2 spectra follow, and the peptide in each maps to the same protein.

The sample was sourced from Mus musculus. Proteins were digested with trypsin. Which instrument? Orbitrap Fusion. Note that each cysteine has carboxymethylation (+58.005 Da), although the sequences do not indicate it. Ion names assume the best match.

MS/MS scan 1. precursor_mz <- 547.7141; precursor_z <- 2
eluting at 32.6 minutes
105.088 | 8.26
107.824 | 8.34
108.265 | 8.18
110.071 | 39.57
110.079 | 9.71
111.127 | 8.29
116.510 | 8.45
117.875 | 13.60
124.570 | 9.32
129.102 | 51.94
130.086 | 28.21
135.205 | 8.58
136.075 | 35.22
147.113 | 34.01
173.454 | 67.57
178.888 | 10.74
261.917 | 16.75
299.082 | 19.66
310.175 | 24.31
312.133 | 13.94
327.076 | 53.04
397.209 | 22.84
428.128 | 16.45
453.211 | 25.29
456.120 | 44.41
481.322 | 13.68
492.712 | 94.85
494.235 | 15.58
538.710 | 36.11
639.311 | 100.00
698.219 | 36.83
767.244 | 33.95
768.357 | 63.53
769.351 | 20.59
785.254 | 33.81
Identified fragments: 147.113 y(1) +K, 310.175 y(2) +Y, 397.209 y(3) +S, 639.311 y(6) +GGQ, 768.357 y(7) +E, 453.211 y(8)²⁺ +H, 327.076 b(2) +(fo)-CH, 456.120 b(3) +E, 698.219 b(6) +GGQ, 785.254 b(7) +S, 129.102 y(1)-H2O, 130.086 y(1)-NH3, 767.244 b(7)-H2O, 299.082 a(2), 428.128 a(3), 538.710 p-H2O²⁺, 110.071 imm(H), 136.075 imm(Y)
Peptide: (fo)-CHEGGQSYK
P(correct): 90%

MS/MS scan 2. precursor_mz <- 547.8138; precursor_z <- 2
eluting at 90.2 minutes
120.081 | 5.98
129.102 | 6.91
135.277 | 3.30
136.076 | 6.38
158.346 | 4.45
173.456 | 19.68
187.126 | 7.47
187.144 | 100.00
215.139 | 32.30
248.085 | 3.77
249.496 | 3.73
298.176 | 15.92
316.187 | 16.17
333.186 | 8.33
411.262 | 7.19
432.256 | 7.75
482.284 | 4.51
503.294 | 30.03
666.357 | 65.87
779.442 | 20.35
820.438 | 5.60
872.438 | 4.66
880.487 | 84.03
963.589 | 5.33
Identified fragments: 333.186 y(3) +TGR, 432.256 y(4) +V, 503.294 y(5) +A, 666.357 y(6) +Y, 779.442 y(7) +L, 880.487 y(8) +T, 215.139 b(2) +TI, 316.187 b(3) +T, 298.176 b(3)-H2O, 411.262 b(4)-H2O, 187.144 a(2), 136.076 imm(Y)
Peptide: TITLYAVTGR
P(correct): 99%

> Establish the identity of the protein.
Fibronectin (Fn1, P11276).